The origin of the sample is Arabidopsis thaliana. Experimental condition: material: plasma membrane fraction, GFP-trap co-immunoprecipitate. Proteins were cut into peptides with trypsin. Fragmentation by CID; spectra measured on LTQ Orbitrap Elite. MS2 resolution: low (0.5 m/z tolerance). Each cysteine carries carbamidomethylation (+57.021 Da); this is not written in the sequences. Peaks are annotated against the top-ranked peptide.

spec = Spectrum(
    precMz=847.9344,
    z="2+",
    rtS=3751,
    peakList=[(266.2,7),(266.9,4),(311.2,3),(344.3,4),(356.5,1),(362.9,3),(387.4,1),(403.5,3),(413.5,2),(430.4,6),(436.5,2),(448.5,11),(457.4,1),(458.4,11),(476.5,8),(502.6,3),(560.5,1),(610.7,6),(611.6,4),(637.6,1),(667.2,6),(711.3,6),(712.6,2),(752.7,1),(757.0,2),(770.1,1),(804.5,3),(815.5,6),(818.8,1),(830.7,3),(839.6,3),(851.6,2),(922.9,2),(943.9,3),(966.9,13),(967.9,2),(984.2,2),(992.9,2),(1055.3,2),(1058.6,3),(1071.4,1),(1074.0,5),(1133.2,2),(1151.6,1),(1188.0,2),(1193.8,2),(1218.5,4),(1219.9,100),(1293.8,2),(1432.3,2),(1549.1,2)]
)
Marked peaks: a5 = 448.5, b5-H2O = 458.4, b5 = 476.5, y11++ = 610.7, y5 = 637.6, y12++ = 667.2, b8-NH3 = 712.6, b10 = 943.9, y8 = 966.9, y8 isotope = 967.9, b11 = 1058.6, b12 = 1188.0, y11 = 1219.9
Best match: AGFSLPGVDVDEYVVK, confident, 99%
Modified residues: none; Molecular formula: C78H119N17O25; Monoisotopic mass: 1693.8563 Da; Mass error: -1.2 ppm; Bond coverage: 6 of 15; Order taken from the database: A1-S4, P6-V8, D9-V10, Y13-K16